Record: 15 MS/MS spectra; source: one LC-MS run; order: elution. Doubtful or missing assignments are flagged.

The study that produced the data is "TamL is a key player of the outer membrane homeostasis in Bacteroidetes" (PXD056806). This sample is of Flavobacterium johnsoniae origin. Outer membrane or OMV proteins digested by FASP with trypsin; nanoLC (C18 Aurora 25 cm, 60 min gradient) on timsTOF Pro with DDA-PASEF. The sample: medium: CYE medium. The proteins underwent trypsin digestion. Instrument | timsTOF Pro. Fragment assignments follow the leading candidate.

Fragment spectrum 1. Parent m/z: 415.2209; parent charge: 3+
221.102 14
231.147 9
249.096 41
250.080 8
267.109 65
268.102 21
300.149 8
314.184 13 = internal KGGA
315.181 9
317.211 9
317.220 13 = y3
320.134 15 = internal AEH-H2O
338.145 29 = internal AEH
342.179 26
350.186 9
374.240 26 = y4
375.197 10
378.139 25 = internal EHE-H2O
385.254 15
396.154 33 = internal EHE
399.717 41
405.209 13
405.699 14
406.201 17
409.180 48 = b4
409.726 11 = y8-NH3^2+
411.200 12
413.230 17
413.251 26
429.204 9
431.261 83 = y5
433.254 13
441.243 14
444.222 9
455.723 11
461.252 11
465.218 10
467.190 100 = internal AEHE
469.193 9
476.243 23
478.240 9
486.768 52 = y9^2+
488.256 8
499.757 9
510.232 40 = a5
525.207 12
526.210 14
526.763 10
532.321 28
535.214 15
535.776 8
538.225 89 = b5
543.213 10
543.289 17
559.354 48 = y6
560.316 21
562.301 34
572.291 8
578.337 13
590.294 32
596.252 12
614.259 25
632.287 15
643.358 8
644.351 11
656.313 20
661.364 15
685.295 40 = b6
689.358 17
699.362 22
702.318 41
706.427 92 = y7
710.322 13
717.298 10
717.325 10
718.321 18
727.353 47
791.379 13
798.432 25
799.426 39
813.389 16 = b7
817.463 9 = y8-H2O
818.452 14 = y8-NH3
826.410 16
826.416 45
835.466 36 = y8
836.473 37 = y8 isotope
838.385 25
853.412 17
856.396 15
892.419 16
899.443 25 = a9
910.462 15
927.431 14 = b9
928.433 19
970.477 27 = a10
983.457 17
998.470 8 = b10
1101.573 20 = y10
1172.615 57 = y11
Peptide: AAEHEFKGGAVK (firm, 99%)
Modified residues: none | Calculated mass: 1242.6357 Da | Cleavages seen: 10 of 11 | Species: Flavobacterium johnsoniae

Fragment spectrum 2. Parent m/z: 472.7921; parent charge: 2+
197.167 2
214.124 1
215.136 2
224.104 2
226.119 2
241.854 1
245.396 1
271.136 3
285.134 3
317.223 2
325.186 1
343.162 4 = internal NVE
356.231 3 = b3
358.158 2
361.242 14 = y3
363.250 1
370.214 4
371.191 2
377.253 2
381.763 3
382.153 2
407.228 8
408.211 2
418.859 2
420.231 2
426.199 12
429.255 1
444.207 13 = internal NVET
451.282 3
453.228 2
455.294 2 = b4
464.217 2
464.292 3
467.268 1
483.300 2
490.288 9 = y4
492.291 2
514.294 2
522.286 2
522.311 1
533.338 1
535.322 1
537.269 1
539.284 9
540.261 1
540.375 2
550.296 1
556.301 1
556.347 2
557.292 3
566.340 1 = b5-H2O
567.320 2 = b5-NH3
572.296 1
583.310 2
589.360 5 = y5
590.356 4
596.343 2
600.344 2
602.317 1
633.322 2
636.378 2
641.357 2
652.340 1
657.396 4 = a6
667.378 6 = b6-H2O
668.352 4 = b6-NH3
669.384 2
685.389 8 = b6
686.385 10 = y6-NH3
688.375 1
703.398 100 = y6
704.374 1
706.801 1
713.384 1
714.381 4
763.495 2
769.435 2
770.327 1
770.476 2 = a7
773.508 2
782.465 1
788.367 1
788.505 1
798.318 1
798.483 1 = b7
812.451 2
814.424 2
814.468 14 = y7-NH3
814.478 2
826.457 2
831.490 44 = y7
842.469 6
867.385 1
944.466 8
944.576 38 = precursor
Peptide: IKNVETIK (firm, 99%)
Modified residues: none | Calculated mass: 943.5702 Da | Cleavages seen: 7 of 7 | Species: Flavobacterium johnsoniae

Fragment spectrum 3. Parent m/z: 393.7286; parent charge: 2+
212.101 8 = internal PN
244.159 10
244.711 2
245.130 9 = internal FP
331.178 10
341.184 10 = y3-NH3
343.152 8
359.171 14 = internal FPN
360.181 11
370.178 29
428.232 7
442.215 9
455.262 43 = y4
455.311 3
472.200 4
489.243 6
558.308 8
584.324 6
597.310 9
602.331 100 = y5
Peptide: AIFPNPK (good, 90%)
Modified residues: none | Calculated mass: 785.4436 Da | Cleavages seen: 2 of 6

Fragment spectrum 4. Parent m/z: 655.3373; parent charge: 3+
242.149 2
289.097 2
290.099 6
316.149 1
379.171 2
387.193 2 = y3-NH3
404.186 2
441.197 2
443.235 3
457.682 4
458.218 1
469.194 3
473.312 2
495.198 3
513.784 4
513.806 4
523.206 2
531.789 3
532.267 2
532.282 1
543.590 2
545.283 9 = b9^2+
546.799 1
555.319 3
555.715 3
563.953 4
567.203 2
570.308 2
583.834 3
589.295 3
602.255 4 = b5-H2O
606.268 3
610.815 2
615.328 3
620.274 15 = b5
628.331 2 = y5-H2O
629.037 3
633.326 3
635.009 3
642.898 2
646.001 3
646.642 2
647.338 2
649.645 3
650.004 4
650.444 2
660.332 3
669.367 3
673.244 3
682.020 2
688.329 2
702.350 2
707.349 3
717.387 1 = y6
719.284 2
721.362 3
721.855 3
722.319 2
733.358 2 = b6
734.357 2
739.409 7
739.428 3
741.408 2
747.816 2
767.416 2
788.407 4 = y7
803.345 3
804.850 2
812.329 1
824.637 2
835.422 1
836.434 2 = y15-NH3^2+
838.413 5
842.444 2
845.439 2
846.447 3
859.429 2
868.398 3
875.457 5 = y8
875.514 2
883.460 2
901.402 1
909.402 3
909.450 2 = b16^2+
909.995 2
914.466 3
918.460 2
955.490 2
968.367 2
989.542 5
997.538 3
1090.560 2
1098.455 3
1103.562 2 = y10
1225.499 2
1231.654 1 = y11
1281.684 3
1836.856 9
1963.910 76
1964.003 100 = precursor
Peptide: M(ox)KQSEIKDLSAAELQEK (good, 90%)
Modified residues: oxidation on M1 | Calculated mass: 1962.9932 Da | Cleavages seen: 7 of 16 | Species: Flavobacterium johnsoniae

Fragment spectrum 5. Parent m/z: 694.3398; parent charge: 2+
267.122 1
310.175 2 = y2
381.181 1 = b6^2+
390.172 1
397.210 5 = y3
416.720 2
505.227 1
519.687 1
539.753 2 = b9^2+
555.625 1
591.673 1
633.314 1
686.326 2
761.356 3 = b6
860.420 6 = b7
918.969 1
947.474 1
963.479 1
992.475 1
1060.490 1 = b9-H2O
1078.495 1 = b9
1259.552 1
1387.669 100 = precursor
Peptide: AREQFEVMSYK (good, 90%)
Modified residues: none | Calculated mass: 1386.6602 Da | Cleavages seen: 4 of 10 | Species: Flavobacterium johnsoniae

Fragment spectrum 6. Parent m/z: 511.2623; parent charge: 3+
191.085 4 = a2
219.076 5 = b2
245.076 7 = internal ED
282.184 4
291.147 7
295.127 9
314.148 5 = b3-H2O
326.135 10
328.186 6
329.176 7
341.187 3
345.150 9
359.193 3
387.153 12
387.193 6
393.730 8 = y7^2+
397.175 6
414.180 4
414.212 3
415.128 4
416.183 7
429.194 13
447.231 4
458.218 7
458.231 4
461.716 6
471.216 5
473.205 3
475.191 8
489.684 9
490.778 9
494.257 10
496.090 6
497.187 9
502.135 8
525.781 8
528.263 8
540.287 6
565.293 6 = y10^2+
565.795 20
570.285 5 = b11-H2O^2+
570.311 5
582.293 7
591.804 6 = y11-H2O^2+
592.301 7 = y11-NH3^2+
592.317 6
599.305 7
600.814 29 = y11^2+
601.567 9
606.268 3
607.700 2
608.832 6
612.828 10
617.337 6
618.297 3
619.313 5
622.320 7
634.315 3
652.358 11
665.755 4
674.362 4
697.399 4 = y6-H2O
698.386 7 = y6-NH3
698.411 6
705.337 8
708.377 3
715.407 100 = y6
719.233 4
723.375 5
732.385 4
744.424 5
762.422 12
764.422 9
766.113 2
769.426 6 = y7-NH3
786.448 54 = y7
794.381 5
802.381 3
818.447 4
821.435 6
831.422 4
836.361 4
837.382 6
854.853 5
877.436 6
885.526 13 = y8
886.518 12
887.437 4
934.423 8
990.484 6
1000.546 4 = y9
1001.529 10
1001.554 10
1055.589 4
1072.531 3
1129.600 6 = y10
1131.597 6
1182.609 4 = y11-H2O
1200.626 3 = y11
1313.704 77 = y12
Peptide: SMLAEDVAPSRLDK (firm, 99%)
Modified residues: none | Calculated mass: 1530.7712 Da | Cleavages seen: 7 of 13

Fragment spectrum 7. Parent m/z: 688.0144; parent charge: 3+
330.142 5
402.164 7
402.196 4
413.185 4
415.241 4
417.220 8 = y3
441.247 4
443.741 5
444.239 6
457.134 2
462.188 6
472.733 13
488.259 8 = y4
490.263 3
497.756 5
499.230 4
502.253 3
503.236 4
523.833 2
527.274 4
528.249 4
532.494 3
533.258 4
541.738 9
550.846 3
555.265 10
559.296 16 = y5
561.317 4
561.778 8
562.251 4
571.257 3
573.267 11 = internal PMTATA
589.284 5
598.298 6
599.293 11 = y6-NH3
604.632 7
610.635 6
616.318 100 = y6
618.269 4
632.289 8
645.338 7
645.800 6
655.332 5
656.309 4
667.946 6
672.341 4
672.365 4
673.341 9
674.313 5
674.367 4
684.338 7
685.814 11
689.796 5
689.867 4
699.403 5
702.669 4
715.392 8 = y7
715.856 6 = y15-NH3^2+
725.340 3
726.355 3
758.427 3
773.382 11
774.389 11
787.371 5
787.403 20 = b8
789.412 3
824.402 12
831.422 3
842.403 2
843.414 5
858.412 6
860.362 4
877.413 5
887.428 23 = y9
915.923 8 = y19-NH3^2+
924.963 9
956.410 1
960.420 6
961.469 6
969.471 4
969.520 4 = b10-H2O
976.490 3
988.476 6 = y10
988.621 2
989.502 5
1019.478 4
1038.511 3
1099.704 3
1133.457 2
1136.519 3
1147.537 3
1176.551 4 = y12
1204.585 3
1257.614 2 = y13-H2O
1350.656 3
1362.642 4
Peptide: ITPMTATAVTSTGDVGAAQNR (good, 90%)
Modified residues: none | Calculated mass: 2061.0161 Da | Cleavages seen: 9 of 20 | Species: Flavobacterium johnsoniae

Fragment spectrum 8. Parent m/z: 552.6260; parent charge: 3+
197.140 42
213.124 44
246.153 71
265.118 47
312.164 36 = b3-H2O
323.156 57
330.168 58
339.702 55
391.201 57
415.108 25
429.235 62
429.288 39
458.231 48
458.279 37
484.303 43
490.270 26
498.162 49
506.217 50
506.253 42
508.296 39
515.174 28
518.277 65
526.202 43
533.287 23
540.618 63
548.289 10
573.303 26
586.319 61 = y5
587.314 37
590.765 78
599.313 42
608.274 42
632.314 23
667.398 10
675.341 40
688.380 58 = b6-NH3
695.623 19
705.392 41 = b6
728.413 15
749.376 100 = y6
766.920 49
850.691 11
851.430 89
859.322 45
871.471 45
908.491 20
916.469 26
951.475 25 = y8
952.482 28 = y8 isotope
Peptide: SKNVLYTTYDNLPK (tentative, 60%)

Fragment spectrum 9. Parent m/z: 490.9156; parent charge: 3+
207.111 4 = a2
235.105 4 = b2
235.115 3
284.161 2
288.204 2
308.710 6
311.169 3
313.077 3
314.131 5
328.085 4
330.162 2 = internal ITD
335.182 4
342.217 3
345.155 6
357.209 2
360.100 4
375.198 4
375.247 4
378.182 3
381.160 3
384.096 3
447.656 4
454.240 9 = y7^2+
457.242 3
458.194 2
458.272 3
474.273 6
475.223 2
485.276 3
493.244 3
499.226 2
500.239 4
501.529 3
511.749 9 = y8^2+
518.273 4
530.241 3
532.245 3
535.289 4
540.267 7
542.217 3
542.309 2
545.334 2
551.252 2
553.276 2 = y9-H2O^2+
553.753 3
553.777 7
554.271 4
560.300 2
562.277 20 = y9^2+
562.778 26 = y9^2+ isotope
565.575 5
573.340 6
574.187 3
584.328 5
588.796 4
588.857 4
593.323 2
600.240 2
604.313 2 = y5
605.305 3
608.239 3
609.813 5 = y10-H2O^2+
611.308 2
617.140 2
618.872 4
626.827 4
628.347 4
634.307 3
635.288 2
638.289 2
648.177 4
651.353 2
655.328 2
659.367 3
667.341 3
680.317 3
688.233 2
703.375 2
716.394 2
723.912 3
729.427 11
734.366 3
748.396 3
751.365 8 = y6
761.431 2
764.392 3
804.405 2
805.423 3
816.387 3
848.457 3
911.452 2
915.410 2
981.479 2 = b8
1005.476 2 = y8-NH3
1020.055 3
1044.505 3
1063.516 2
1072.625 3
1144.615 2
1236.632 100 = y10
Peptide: SFITDRFNLSDR (firm, 99%)
Modified residues: none | Calculated mass: 1469.7263 Da | Cleavages seen: 7 of 11 | Species: Flavobacterium johnsoniae

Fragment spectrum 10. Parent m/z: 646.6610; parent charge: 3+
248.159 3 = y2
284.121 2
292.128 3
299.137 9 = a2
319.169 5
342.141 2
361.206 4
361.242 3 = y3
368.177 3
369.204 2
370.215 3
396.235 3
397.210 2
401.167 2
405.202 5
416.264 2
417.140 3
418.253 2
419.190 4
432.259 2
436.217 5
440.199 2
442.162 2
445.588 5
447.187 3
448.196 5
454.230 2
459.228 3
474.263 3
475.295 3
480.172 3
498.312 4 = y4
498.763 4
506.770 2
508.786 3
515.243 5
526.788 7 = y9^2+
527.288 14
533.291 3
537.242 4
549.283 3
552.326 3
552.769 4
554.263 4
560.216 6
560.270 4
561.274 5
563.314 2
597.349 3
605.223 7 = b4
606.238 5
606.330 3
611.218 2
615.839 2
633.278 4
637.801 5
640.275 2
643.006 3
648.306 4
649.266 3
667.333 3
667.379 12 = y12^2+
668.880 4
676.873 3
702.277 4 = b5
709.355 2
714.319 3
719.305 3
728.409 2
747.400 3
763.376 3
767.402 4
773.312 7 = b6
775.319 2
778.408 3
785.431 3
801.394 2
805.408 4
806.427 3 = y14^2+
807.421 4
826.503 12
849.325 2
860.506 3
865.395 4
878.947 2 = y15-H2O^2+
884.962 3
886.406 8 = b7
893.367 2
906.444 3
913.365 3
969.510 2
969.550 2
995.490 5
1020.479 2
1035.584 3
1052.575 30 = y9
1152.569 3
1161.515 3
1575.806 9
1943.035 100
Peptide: YYYDPALPEVQTHLTK (firm, 99%)
Modified residues: none | Calculated mass: 1936.9571 Da | Cleavages seen: 8 of 15 | Species: Flavobacterium johnsoniae

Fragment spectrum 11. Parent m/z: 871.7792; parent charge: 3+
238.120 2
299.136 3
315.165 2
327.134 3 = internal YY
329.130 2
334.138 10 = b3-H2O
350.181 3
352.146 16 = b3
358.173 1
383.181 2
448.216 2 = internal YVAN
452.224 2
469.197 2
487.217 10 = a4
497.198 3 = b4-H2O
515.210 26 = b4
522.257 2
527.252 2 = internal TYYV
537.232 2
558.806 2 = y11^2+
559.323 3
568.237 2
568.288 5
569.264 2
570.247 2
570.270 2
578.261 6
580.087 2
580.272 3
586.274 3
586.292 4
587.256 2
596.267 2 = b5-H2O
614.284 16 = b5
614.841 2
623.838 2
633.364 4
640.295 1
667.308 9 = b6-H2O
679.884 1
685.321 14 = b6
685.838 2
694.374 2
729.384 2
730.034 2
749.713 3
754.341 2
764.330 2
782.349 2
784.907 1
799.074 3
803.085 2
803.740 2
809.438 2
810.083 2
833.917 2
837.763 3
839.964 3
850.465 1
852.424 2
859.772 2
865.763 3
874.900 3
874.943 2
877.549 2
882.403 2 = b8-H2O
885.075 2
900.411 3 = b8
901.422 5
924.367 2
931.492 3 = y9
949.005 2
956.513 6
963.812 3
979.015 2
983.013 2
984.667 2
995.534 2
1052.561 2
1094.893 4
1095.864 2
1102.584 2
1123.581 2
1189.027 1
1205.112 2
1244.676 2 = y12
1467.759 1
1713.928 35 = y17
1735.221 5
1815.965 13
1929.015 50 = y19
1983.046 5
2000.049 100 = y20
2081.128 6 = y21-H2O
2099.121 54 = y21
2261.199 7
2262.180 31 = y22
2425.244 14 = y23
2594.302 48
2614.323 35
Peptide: STYYVANTPASTLQGKPAMVITDGK (good, 90%)
Modified residues: none | Calculated mass: 2612.3156 Da | Cleavages seen: 9 of 24 | Species: Flavobacterium johnsoniae

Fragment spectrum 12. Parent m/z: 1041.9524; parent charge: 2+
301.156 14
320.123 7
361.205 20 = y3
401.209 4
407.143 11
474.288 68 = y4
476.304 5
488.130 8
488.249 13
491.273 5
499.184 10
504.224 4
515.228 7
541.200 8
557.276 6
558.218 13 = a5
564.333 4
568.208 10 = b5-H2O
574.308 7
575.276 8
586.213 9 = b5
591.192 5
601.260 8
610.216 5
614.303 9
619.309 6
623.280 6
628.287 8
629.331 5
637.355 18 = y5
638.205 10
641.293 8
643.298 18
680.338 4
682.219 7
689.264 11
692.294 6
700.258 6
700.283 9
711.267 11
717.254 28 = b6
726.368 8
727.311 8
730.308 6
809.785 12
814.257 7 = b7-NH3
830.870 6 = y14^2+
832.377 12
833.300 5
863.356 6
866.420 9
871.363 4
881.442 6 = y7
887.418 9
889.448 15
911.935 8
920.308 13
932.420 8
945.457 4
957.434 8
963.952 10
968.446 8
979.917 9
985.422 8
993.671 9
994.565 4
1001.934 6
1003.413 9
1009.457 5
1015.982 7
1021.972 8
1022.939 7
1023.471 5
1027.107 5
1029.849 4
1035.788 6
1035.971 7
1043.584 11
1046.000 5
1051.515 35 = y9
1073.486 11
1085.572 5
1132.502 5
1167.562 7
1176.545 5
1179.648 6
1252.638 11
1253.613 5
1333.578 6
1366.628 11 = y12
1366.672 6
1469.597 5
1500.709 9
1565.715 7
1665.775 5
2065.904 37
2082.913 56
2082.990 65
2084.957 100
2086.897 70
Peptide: DGSYYMNSNGLDEYIVDK (good, 90%)
Modified residues: none | Calculated mass: 2081.8888 Da | Cleavages seen: 8 of 17

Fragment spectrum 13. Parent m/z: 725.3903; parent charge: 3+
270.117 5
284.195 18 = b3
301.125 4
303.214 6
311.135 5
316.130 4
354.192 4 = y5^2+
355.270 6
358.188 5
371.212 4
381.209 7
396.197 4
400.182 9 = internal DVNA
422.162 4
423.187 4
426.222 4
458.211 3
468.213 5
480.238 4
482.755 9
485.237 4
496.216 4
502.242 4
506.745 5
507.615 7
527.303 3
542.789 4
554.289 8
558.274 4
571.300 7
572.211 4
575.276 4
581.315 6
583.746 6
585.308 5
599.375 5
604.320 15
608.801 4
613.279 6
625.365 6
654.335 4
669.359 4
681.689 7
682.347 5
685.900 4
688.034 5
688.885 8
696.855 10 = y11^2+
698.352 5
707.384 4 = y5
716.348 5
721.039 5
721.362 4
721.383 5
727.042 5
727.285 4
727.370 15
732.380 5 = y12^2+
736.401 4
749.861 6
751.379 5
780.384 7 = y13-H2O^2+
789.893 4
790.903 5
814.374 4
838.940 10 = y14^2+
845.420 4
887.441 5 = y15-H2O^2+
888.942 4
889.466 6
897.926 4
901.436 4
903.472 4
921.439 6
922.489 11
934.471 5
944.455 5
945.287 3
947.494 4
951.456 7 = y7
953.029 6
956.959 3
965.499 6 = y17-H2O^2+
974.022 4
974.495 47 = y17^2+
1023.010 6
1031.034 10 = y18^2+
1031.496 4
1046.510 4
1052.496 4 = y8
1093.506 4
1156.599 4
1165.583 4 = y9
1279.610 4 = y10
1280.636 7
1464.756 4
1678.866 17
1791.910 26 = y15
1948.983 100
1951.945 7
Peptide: LIGVDVNAINITEDREQFK (firm, 99%)
Modified residues: none | Calculated mass: 2173.1379 Da | Cleavages seen: 12 of 18

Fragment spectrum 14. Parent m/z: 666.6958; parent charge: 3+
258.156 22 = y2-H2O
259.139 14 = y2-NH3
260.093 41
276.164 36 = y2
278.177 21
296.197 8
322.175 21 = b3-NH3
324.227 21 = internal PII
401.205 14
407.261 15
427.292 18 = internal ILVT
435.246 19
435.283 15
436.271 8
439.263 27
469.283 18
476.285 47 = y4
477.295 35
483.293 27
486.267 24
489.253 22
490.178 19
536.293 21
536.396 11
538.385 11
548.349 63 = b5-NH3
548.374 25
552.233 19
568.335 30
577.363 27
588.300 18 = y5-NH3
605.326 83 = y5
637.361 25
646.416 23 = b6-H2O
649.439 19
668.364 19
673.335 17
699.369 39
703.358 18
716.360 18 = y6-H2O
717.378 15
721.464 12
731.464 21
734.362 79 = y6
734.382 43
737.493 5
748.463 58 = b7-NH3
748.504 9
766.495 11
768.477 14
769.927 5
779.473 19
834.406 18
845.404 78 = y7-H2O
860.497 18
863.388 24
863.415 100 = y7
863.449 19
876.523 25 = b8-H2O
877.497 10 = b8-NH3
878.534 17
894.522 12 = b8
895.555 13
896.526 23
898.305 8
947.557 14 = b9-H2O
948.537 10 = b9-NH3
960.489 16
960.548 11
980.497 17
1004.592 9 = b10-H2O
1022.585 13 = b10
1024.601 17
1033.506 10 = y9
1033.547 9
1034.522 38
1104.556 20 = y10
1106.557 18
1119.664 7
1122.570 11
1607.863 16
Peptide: QPIILVTEAGLEEETVTR (good, 90%)
Modified residues: none | Calculated mass: 1997.0681 Da | Cleavages seen: 8 of 17 | Species: Flavobacterium johnsoniae

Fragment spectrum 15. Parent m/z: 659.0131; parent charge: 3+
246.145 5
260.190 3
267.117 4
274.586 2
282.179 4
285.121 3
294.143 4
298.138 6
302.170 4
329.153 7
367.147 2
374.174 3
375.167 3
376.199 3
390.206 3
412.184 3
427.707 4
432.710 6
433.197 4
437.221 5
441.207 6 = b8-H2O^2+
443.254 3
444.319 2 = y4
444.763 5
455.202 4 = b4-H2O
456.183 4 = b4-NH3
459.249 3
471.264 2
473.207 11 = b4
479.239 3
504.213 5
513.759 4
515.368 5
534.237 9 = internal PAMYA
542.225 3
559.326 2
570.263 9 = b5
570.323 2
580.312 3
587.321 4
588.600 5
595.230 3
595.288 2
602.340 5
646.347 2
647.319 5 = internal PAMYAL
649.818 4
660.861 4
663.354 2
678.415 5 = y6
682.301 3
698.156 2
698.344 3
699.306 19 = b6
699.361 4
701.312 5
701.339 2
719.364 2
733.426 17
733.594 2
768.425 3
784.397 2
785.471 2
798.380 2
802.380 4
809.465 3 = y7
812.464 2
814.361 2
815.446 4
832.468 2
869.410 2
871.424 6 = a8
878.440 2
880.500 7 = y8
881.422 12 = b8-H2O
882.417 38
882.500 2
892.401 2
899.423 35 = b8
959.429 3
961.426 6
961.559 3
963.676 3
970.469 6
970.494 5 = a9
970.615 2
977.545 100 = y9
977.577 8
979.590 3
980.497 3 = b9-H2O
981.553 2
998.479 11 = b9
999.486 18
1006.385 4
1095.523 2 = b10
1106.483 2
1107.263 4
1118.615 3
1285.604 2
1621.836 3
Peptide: RSNDPELSVPAMYALALK (firm, 99%)
Modified residues: none | Calculated mass: 1974.0244 Da | Cleavages seen: 9 of 17 | Species: Flavobacterium johnsoniae